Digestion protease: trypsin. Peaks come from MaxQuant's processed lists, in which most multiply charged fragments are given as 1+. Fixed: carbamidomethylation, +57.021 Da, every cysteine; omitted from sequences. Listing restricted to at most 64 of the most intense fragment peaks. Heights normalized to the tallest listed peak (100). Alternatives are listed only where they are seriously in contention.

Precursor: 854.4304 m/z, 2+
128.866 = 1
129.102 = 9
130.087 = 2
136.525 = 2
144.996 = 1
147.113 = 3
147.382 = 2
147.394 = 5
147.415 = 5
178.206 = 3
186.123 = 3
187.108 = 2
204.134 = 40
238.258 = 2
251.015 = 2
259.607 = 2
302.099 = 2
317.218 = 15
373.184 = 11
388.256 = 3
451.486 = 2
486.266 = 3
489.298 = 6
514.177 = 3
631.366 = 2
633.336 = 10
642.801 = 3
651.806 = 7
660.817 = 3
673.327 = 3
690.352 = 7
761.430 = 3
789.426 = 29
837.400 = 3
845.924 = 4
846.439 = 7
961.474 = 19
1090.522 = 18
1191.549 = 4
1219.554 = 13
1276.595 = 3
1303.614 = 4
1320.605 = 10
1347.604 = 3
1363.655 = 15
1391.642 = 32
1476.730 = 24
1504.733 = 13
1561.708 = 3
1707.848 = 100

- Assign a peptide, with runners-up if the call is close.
  RTDIFGVGDEETAIGK
Conf.: 99%

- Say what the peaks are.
  147.11: y1
204.13: y2
317.22: y3
388.26: y4
489.30: y5
373.18: b3
486.27: b4
633.34: b5
690.35: b6
789.43: b7
846.44: b8
961.47: b9
1090.52: b10
1219.55: b11
1320.61: b12
1391.64: b13
1504.73: b14
129.10: y1-H2O
130.09: y1-NH3
186.12: y2-H2O
187.11: y2-NH3
673.33: b6-NH3
651.81: b12-H2O++
761.43: a7
1363.66: a13
1476.73: a14
845.92: parent-NH3++
1707.85: parent
302.10: int(GDE)